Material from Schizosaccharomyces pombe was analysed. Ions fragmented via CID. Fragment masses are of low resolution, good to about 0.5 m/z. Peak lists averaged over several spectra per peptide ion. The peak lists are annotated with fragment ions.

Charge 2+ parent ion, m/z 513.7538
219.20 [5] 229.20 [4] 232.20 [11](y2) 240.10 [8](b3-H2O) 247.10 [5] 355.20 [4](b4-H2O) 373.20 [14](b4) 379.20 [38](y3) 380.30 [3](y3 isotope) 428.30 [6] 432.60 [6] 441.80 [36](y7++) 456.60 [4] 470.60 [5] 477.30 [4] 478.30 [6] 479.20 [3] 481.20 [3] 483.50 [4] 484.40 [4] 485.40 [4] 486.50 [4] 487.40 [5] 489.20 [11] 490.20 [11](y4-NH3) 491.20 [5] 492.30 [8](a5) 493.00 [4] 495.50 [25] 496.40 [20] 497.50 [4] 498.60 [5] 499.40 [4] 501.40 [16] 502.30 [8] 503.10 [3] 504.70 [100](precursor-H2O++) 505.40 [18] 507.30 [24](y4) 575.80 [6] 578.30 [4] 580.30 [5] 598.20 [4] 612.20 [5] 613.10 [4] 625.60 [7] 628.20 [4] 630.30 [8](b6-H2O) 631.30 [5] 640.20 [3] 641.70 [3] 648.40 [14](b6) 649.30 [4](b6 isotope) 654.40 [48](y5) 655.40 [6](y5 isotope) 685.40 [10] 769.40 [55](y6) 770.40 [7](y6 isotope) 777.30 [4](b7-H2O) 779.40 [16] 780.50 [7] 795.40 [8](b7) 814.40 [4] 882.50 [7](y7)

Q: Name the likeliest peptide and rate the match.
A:
- GSLDFQFGR	almost certain

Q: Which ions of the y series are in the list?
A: y2, y3, y4, y5, y6 and y7.

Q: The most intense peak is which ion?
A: The peak at m/z 504.70 is the ion precursor-H2O++, which here means the whole peptide after loss of water.

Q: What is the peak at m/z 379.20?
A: The m/z 379.20 peak is y3, meaning the last 3 residues (FGR), charge 1+.